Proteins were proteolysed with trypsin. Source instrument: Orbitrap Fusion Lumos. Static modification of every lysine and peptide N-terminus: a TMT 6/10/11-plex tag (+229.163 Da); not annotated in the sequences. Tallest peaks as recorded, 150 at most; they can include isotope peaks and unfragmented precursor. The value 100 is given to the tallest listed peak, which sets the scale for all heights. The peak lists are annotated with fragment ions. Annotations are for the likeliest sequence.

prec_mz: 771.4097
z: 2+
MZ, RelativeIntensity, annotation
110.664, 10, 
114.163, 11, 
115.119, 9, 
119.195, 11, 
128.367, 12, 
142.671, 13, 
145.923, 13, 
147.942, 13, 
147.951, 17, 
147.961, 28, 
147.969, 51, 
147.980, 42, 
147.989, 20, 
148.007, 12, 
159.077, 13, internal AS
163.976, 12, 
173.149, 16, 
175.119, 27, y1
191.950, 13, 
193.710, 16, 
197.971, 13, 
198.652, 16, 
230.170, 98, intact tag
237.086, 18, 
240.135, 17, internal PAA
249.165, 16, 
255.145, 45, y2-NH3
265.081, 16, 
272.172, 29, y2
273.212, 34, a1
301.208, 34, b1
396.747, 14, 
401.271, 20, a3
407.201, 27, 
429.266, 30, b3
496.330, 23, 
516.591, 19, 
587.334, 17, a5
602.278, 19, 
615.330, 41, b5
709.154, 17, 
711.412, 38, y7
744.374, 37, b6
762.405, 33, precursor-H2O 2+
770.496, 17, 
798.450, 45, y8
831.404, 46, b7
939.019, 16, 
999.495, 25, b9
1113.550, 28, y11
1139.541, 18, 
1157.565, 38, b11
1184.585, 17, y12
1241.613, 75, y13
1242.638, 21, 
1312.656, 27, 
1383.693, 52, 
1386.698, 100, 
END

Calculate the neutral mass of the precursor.
Applying (m/z − 1.00728) × 2 yields 1540.805 Da.

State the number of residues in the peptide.
Peptide length = 14 residues.

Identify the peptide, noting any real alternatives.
{"AGAGEESPAASLPR": "99%"}

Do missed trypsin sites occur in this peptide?
Zero missed sites.

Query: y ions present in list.
y1, y2, y7, y8, y11, y12 and y13.

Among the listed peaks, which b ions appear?
b1, b3, b5, b6, b7, b9 and b11.

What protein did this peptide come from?
Membrane-associated progesterone receptor component 1 (PGRMC2, A0A8C0N4P4), residues 108 to 121; the same sequence is also encoded elsewhere (other genes: 1).